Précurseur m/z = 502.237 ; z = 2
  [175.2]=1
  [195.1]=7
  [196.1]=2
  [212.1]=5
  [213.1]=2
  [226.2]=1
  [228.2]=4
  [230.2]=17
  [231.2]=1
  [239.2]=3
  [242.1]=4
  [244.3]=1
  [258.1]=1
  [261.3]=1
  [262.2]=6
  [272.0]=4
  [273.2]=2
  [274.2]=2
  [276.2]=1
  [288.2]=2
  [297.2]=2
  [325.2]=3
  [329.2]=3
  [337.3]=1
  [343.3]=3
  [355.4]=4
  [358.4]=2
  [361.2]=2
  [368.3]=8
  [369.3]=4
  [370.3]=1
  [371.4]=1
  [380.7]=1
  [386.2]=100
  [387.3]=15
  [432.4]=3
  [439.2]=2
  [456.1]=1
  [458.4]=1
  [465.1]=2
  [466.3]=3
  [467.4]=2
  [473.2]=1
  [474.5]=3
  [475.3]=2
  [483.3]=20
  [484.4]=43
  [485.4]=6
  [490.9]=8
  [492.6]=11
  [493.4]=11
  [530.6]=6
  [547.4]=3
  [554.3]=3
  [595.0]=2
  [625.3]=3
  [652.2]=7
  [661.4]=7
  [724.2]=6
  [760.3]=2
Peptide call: ENVNDAVDK (0.90)
Modifications: none
Elemental formula: C40H66N12O18
Calculated mass: 1002.4618 Da
Bonds covered: 5 of 8
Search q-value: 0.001
Precursor neutral mass: 1002.459 Da
Peak labels:
262.2 y2
325.2 b3-H2O
361.2 y3
432.4 y4
439.2 b4-H2O
493.4 parent-H2O++
554.3 b5-H2O
625.3 b6-H2O
661.4 y6
724.2 b7-H2O
760.3 y7

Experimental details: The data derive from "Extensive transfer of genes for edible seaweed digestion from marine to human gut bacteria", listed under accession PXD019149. The sample analysed here came from Bacteroides thetaiotaomicron. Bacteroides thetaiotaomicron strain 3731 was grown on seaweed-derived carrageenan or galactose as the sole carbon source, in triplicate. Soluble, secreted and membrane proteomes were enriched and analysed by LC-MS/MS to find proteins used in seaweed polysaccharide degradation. Conditions of this sample: strain: 3731. The proteins were cleaved with trypsin. Run on LTQ Orbitrap Classic. MS2 resolution: low (0.5 m/z tolerance).